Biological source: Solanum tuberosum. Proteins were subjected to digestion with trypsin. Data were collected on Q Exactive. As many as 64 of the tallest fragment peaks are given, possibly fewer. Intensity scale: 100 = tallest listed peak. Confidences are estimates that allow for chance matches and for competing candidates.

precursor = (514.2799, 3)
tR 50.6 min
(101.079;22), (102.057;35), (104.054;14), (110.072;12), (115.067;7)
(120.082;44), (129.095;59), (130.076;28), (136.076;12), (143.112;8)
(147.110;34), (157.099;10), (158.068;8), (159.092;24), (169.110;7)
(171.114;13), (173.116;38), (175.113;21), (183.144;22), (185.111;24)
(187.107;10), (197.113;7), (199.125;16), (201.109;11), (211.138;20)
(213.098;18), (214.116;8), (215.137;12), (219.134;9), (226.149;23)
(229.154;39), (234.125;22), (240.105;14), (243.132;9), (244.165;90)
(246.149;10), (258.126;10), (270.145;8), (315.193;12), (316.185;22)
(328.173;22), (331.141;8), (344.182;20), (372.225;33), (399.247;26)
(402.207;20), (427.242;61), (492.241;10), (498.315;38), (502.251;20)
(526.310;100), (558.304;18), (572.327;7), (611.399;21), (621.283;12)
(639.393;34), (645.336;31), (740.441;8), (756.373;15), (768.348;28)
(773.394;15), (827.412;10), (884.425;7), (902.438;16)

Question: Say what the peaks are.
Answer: y2 +PK (244.165), y4 +GA (372.225), y5 +W (558.304), y6 +S (645.336), y7 +Q (773.394), y8 +E (902.438), b3 +GRN (328.173), b4 +V (427.242), b5 +V (526.310), b6 +I (639.393), y7-NH3 (756.373), y8-H2O (884.425), a4 (399.247), a5 (498.315), a6 (611.399), internal-SWG (331.141), imm(E) (102.057), imm(W) (159.092)

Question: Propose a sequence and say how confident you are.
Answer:
  GRNVVIEQSWGAPK: 99%

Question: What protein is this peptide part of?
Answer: Chaperonin-60kD, ch60 (KY290_026735, A0ABQ7UXB3), residues 66 to 79; it is shared, with other genes numbering 3.

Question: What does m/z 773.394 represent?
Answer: Ion: y7. m/z: 773.394. Corresponds to the last 7 residues (QSWGAPK), charge 1+.

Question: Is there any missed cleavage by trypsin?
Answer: After R2; 1 in total.

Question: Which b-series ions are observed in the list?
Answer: b3, b4, b5 and b6.